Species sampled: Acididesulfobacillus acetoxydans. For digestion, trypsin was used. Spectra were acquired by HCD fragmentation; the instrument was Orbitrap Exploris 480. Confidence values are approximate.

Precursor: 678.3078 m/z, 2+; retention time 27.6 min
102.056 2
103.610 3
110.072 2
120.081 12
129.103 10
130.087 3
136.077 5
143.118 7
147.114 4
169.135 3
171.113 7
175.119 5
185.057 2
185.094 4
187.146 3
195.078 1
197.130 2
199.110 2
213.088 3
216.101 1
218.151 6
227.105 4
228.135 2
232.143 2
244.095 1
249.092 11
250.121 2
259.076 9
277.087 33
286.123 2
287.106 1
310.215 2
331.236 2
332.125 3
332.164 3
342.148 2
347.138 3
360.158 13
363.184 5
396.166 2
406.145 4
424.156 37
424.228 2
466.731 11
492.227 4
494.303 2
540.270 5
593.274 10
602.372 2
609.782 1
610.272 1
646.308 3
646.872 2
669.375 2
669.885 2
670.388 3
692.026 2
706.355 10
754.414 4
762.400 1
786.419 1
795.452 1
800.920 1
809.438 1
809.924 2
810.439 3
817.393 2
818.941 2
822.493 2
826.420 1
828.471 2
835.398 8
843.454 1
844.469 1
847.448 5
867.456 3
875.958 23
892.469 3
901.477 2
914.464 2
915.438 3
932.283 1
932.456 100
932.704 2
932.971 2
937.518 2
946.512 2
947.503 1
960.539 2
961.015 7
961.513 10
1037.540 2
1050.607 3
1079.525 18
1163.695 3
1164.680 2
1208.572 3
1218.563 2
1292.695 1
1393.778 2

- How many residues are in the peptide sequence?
  The peptide is 11 residues long.

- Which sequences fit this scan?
  - M[+15.9949]EFPELTEMGR 0.99

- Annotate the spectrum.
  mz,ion
102.06,immonium E
120.08,immonium F
175.12,y1
199.11,int(PE-CO)
213.09,b2-CH4SO
227.11,int(PE)
232.14,y2
249.09,a2
259.08,b2-H2O
277.09,b2
360.16,b3-CH4SO
363.18,y3
396.17,a3
406.15,b3-H2O
424.16,b3
466.73,y8++
492.23,y4
540.27,y9++
593.27,y5
646.31,p-CH4SO++
706.36,y6
817.39,y7-H2O
835.40,y7
915.44,y8-NH3
932.46,y8
1079.53,y9
1208.57,y10